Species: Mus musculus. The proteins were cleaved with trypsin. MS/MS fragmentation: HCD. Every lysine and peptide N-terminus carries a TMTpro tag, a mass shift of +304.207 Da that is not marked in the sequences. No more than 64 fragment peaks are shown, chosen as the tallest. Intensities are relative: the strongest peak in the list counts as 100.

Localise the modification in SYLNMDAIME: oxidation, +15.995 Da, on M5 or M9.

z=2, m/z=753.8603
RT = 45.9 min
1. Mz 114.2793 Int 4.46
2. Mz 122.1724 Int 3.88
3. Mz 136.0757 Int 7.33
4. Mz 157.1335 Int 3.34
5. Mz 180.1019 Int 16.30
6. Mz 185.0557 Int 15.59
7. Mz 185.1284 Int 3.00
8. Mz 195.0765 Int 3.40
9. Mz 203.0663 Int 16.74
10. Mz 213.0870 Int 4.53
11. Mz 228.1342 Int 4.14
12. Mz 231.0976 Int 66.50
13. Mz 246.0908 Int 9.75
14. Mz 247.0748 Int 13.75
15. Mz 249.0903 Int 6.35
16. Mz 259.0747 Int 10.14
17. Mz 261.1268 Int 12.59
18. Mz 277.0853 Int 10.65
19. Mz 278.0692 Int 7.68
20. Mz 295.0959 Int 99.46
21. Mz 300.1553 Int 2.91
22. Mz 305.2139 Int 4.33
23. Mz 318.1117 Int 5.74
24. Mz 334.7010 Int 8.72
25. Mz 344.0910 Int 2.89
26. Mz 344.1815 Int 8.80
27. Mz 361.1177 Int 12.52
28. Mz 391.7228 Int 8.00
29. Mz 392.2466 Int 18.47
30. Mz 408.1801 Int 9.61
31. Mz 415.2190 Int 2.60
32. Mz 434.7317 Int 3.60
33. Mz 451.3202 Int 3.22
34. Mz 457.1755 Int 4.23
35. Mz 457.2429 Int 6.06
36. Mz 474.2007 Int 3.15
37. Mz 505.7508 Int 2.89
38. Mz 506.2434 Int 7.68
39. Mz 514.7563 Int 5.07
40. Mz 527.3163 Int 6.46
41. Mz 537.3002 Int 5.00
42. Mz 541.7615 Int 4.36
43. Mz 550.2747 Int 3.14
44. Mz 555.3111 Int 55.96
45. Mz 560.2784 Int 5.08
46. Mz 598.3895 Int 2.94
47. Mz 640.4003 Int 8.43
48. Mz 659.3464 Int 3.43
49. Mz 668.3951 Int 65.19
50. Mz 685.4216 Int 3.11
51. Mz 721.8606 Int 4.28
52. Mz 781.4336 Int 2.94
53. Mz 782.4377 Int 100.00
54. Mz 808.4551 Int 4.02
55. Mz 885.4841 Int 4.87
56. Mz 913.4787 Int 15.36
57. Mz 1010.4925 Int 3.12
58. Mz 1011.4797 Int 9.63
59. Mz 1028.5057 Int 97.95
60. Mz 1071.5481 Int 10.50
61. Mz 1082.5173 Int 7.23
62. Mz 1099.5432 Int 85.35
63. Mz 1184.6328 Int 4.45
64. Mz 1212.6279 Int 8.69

The modification is placed on M9, which gives SYLNMDAIM[Oxidation]E. Placement on M9 fits y2 at 295.0959, b6 at 1028.5057 and b7 at 1099.5432; placement on M5 does not.

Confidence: 99%
Matched peaks: [(295.0959, "y2 +M[Oxidation]E"), (408.1801, "y3 +I"), (392.2466, "b1 +S"), (555.3111, "b2 +Y"), (668.3951, "b3 +L"), (782.4377, "b4 +N"), (913.4787, "b5 +M"), (1028.5057, "b6 +D"), (1099.5432, "b7 +A"), (1212.6279, "b8 +I"), (231.0976, "y2-CH4SO"), (277.0853, "y2-H2O"), (344.1815, "y3-CH4SO"), (415.2190, "y4-CH4SO"), (537.3002, "b2-H2O"), (1010.4925, "b6-H2O"), (1011.4797, "b6-NH3"), (1082.5173, "b7-NH3"), (527.3163, "a2"), (640.4003, "a3"), (885.4841, "a5"), (1071.5481, "a7"), (1184.6328, "a8"), (721.8606, "precursor-CH4SO++"), (157.1335, "int AI-CO"), (185.1284, "int AI"), (228.1342, "int LN"), (246.0908, "int NM"), (247.0748, "int MD"), (261.1268, "int IM[Oxidation]"), (300.1553, "int DAI"), (318.1117, "int MDA"), (361.1177, "int NMD"), (474.2007, "int LNMD"), (136.0757, "imm. Y"), (305.2139, "cleaved tag")]